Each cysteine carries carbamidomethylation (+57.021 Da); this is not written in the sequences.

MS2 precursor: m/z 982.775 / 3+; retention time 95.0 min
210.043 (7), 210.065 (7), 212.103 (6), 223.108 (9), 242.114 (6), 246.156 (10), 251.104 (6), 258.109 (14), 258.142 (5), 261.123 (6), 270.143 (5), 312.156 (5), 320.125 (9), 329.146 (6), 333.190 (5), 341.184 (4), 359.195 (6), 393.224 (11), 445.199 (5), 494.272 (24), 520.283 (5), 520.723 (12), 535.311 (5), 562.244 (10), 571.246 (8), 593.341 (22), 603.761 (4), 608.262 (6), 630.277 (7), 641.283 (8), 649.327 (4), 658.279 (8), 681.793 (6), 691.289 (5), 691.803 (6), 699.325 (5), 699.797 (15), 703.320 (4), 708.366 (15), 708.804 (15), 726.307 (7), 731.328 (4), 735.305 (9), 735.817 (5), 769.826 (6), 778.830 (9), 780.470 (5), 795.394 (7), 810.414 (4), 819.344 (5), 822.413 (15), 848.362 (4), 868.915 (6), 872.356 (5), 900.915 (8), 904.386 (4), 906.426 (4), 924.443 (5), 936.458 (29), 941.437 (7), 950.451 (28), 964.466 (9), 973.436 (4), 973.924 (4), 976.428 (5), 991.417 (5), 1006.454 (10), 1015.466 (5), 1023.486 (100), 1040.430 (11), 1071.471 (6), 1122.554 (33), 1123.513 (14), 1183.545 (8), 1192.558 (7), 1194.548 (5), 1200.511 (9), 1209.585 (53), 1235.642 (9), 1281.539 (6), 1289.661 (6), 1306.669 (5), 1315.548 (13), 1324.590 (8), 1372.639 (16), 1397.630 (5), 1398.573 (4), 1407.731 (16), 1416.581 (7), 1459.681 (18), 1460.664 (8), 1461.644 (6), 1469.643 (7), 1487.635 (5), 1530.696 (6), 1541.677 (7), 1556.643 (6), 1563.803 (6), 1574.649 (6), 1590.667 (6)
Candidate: SSTPATHLEM[+15.9949]EDTASYSVSNNDVTFAR
Confidence: very high
PTMs: oxidation on M10 | Monoisotopic mass: 2945.2985 Da | Explained intensity: 57% | Organism: Caenorhabditis elegans
Peak assignments: [(246.16, "y2 +AR"), (393.22, "y3 +F"), (494.27, "y4 +T"), (593.34, "y5 +V"), (708.37, "y6 +D"), (822.41, "y7 +N"), (936.46, "y8 +N"), (1023.49, "y9 +S"), (1122.55, "y10 +V"), (1209.59, "y11 +S"), (1372.64, "y12 +Y"), (1459.68, "y13 +S"), (1530.70, "y14 +A"), (795.39, "b8"), (924.44, "b9 +E"), (1071.47, "b10 +M[+15.9949]"), (1200.51, "b11 +E"), (1315.55, "b12 +D"), (658.28, "b12++"), (1416.58, "b13 +T"), (708.80, "b13++"), (1487.64, "b14 +A"), (1574.65, "b15 +S"), (1006.45, "y9-NH3"), (1192.56, "y11-NH3"), (258.11, "b3-H2O"), (906.43, "b9-H2O"), (1398.57, "b13-H2O"), (699.80, "b13-H2O++"), (1469.64, "b14-H2O"), (735.31, "b14-H2O++"), (1556.64, "b15-H2O"), (778.83, "b15-H2O++"), (223.11, "internal SY-CO"), (251.10, "internal SY"), (270.14, "internal TPA"), (329.15, "internal NDV"), (649.33, "internal PATHLE")]

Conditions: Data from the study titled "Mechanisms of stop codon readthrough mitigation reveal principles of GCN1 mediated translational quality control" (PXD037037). The study's record names Caenorhabditis elegans and Homo sapiens. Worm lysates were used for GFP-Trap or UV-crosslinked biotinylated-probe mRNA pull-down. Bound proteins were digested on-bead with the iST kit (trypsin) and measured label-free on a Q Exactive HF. The digestion used trypsin. MS2 spectra: HCD, acquired on Q Exactive HF.